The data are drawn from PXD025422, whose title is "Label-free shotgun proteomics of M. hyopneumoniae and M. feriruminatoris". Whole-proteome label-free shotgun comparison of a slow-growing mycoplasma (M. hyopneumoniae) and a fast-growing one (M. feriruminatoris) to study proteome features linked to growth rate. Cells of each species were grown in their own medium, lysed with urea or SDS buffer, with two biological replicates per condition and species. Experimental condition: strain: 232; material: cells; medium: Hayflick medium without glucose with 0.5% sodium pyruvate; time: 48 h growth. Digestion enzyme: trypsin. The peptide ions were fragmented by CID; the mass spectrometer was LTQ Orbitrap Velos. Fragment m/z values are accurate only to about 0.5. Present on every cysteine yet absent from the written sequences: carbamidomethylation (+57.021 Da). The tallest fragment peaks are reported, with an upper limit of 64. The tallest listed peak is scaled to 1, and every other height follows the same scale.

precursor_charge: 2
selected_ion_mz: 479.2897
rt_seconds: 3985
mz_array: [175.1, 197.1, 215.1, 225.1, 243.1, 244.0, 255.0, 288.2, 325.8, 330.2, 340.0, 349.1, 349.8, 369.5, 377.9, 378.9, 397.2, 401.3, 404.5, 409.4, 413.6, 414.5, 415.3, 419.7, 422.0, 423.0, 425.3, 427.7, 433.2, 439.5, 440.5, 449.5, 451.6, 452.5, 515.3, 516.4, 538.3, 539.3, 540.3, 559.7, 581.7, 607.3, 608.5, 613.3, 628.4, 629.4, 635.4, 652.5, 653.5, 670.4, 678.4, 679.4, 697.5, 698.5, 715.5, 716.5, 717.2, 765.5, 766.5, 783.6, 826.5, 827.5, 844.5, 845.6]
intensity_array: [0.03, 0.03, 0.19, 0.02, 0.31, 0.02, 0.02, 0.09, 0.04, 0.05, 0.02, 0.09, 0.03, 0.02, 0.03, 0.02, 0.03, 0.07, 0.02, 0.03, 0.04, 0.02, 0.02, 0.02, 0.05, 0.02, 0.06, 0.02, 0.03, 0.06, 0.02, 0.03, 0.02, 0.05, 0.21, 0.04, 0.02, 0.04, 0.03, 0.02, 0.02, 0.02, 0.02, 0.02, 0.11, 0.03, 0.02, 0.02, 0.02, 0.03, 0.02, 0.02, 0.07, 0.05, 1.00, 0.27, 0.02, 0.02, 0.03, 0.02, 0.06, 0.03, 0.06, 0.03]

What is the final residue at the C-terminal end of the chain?
Arginine, symbol R.

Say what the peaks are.
175.1 -> y1 | 215.1 -> a2 | 225.1 -> b2-H2O | 243.1 -> b2 | 288.2 -> y2 | 330.2 -> b3 | 349.1 -> y6-H2O(2+) | 401.3 -> y3 | 425.3 -> b4-H2O | 515.3 -> y4 | 516.4 -> y4 13C | 539.3 -> b5-H2O | 628.4 -> y5 | 629.4 -> y5 13C | 670.4 -> b6 | 697.5 -> y6-H2O | 715.5 -> y6 | 716.5 -> y6 13C | 766.5 -> b7-NH3 | 826.5 -> y7-H2O | 844.5 -> y7 | 845.6 -> y7 13C

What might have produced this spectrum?
LESLNLIR
Est. probability: 99%

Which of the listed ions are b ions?
b2, b3 and b6.

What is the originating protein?
Phosphoenolpyruvate-protein phosphotransferase (ptsI, Q600I5, Mesomycoplasma hyopneumoniae), residues 569 to 576.

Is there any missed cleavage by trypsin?
The peptide contains none.

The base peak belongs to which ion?
For m/z 715.5, the assignment is y6: the last 6 residues (SLNLIR), charge 1+.